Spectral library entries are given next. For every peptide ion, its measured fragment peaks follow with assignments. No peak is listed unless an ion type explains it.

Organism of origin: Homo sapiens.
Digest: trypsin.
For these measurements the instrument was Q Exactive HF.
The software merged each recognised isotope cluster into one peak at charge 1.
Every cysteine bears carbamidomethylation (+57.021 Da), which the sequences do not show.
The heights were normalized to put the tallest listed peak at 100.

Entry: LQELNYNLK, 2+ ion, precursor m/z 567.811
101.071 4 Imm-Q
129.102 10 y1-H2O+
130.086 5 y1-NH3+
136.076 6 Imm-Y
147.113 15 y1+
214.155 4 a2+
225.123 28 b2-NH3+
228.134 7 internal LN
242.150 50 b2+
258.108 7 internal QE
260.197 7 y2+
278.113 7 internal NY
339.166 5 internal ELN-H2O
354.166 5 b3-NH3+
357.176 5 internal ELN
357.213 5 y3-NH3+
371.192 14 b3+
374.239 17 y3+
392.156 5 internal NYN
505.240 5 internal LNYN
537.302 18 y4+
634.318 8 y5-NH3+
651.346 29 y5+
764.429 34 y6+
875.459 18 y7-H2O+
893.472 100 y7+
1003.520 45 y8-H2O+
1004.504 33 y8-NH3+
1021.529 6 y8+
Assignment confidence: 99%

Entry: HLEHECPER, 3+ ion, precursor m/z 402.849
102.055 19 Imm-E
110.072 79 Imm-H
112.087 13 Imm-R-NH3
133.043 11 Imm-C(cam)
158.092 12 y1-NH3+
175.119 100 y1+
251.150 16 b2+
362.181 16 b3-H2O+
380.193 12 b3+
401.214 52 y3+
517.252 38 b4+
561.245 29 y4+
646.294 19 b5+
690.287 21 y5+
827.346 29 y6+
1069.473 11 y8+
1206.530 60 prec+
Assignment confidence: 99%

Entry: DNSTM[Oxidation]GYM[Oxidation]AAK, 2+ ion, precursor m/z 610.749
129.102 23 y1-H2O+
130.086 15 y1-NH3+
147.113 35 y1+
202.082 18 a2+
212.066 18 b2-H2O+
213.050 27 b2-NH3+
218.150 18 y2+
230.077 78 b2+
289.187 19 y3+
299.098 27 b3-H2O+
317.109 14 b3+
372.224 12 y4-CH4SO+
400.146 14 b4-H2O+
402.174 14 y7++
436.222 22 y4+
452.698 13 y8++
592.309 37 y6-CH4SO+
656.307 100 y6+
739.343 47 y7-CH4SO+
803.342 53 y7+
840.391 40 y8-CH4SO+
904.389 35 y8+
927.423 34 y9-CH4SO+
991.420 29 y9+
Assignment confidence: 99%

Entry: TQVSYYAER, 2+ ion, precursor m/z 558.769
101.071 3 Imm-Q
102.055 4 Imm-E
136.076 8 Imm-Y
175.119 16 y1+
212.103 6 b2-H2O+
213.087 4 b2-NH3+
230.113 78 b2+
329.181 7 b3+
375.198 6 y3+
538.262 12 y4+
701.325 16 y5+
788.357 78 y6+
887.425 100 y7+
997.473 8 y8-H2O+
998.457 9 y8-NH3+
Assignment confidence: 99%

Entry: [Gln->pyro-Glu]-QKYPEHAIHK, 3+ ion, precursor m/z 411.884
102.055 9 Imm-E
110.071 64 Imm-H
129.102 100 y1-H2O+
130.086 24 y1-NH3+
136.076 27 Imm-Y
147.113 29 y1+
222.123 16 b2-H2O+
227.102 8 internal PE
240.134 30 b2+
266.161 13 y2-H2O+
284.171 11 y2+
322.187 12 internal HAI
375.202 7 a3+
385.186 17 b3-H2O+
403.196 27 b3+
450.282 7 y4-H2O+
468.293 14 y4+
548.282 8 internal PEHAI
605.349 17 y5+
629.292 8 b5+
685.340 7 internal PEHAIH
738.356 9 a6+
766.351 8 b6+
813.435 30 y7-H2O+
831.445 43 y7+
950.472 7 b8+
976.499 11 y8-H2O+
994.509 17 y8+
1233.636 29 prec+
Assignment confidence: 99%